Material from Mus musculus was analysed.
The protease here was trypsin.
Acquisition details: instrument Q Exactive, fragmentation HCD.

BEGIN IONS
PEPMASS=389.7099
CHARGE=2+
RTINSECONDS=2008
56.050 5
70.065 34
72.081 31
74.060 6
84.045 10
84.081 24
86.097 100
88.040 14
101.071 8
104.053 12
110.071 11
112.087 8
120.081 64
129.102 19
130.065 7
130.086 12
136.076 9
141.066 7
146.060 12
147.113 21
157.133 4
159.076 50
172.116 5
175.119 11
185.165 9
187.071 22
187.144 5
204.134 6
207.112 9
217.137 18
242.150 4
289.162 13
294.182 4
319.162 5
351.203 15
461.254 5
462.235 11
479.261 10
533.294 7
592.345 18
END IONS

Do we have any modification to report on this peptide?
No, none.

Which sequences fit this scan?
1) DALQGFK, probability 99%

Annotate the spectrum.
84.045 (Q-NH3 immonium), 84.081 (K-NH3 immonium), 86.097 (L/I immonium), 88.040 (a1), 101.071 (Q immonium), 120.081 (F immonium), 129.102 (y1-H2O), 130.086 (y1-NH3), 147.113 (y1), 159.076 (a2), 187.071 (b2), 242.150 (int(LQ)), 294.182 (y2), 351.203 (y3), 461.254 (y4-H2O), 462.235 (y4-NH3), 479.261 (y4), 592.345 (y5)

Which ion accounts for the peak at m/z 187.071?
m/z 187.071 is assigned as b2, that is, the first 2 residues (DA), charge 1+.

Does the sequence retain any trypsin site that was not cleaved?
Zero missed sites.

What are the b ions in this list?
b2.

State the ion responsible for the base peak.
m/z 86.097 represents L/I immonium, namely the immonium ion of leucine or isoleucine.